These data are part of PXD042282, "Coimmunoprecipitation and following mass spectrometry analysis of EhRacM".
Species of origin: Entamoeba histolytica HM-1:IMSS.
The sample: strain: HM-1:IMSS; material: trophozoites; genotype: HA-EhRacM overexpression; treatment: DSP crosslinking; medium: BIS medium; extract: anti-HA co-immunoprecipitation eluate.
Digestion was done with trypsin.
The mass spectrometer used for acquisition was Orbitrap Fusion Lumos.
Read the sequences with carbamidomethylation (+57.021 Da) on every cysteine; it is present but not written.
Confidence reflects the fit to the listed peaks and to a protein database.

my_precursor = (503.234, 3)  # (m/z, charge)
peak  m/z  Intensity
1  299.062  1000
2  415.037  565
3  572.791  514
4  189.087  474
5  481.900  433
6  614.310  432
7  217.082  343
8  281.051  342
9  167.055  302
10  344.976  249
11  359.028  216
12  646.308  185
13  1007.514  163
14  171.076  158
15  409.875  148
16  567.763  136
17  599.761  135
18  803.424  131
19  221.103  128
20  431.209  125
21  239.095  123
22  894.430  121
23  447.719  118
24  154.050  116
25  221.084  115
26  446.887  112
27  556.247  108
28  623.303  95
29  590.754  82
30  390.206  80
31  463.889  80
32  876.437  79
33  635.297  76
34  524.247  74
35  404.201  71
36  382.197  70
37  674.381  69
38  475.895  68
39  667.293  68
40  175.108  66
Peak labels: 623.303 [y5], 390.206 [y6++], 894.430 [y7], 447.719 [y7++], 1007.514 [y8], 572.791 [y9++], 382.197 [y9+++], 646.308 [y10++], 431.209 [y10+++], 217.082 [b2], 556.247 [b9++], 599.761 [b10++], 614.310 [y10-CH4SO++], 590.754 [b10-H2O++], 189.087 [a2], 481.900 [precursor-CH4SO+++]
Best hit: SEM[Oxidation]HLDRPESYK
Conf.: very strong
Calculated mass: 1506.6773 Da | Source protein: Myosin heavy chain (EHI_110180, C4LU72)